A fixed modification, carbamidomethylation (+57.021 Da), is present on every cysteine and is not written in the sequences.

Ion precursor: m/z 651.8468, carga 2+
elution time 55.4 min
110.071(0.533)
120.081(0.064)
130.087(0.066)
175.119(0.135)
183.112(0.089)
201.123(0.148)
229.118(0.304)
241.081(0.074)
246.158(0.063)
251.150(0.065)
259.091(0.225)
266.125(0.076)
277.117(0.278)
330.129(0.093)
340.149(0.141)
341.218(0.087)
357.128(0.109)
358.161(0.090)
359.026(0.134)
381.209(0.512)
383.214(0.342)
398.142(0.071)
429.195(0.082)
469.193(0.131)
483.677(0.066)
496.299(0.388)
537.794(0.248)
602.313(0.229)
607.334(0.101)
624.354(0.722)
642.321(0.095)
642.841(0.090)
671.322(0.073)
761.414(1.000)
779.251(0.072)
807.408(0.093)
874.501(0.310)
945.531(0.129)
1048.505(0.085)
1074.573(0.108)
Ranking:
* VEEALHQLHAR | 0.99
Mods: none | Mass error: -3.8 ppm | Intensity explained: 82% | Source protein: 26S proteasome non-ATPase regulatory subunit 9 (PSMD9, O00233) | Protein positions: 93-103 | Organism: Homo sapiens | Order taken from the database: none
Peak labels: y1 at 175.119, y2 at 246.158, y3 at 383.214, y4 at 496.299, y5 at 624.354, y6 at 761.414, y6(2+) at 381.209, y7 at 874.501, y8 at 945.531, y9 at 1074.573, y9(2+) at 537.794, y10(2+) at 602.313, b2 at 229.118, b3 at 358.161, b4 at 429.195, b7 at 807.408, y5-NH3 at 607.334, b3-H2O at 340.149, a2 at 201.123, parent-H2O(2+) at 642.841, internal EE-H2O at 241.081, internal LH at 251.150, internal EE at 259.091, internal HQ at 266.125, internal EEA at 330.129, imm(H) at 110.071

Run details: Sampled organism(s): Homo sapiens. Fragmentation: HCD.